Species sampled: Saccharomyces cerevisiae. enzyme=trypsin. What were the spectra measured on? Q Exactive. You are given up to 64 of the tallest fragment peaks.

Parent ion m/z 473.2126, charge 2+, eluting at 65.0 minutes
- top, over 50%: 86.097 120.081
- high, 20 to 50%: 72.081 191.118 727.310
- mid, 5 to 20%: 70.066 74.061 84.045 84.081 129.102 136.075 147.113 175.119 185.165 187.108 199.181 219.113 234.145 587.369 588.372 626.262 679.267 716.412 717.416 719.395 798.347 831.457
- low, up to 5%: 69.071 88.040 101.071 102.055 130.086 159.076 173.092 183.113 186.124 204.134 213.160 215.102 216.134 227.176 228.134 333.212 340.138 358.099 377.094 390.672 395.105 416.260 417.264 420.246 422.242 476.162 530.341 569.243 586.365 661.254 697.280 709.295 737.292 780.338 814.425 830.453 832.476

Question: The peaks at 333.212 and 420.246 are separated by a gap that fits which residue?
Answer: Peak-to-peak difference 87.034; matches serine (S), residue mass 87.032.

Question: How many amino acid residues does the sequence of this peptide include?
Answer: Residues: 9.

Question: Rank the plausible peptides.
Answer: FATGC(mmts)SVSK (prob. 99%)

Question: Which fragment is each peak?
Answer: 72.081 -> imm V, 74.061 -> imm T, 84.081 -> imm K-NH3, 120.081 -> imm F, 129.102 -> y1-H2O+, 130.086 -> y1-NH3+, 147.113 -> y1+, 159.076 -> TG internal, 173.092 -> AT internal, 187.108 -> SV internal, 191.118 -> a2+, 216.134 -> y2-H2O+, 219.113 -> b2+, 234.145 -> y2+, 333.212 -> y3+, 390.672 -> y8-H2O++, 395.105 -> TGC(mmts)S internal, 420.246 -> y4+, 569.243 -> y5+, 626.262 -> y6+, 709.295 -> y7-H2O+, 727.310 -> y7+, 780.338 -> y8-H2O+, 798.347 -> y8+

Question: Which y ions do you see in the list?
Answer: y1, y2, y3, y4, y5, y6, y7 and y8.

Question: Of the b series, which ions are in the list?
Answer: b2.

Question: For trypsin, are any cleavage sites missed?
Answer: None were missed.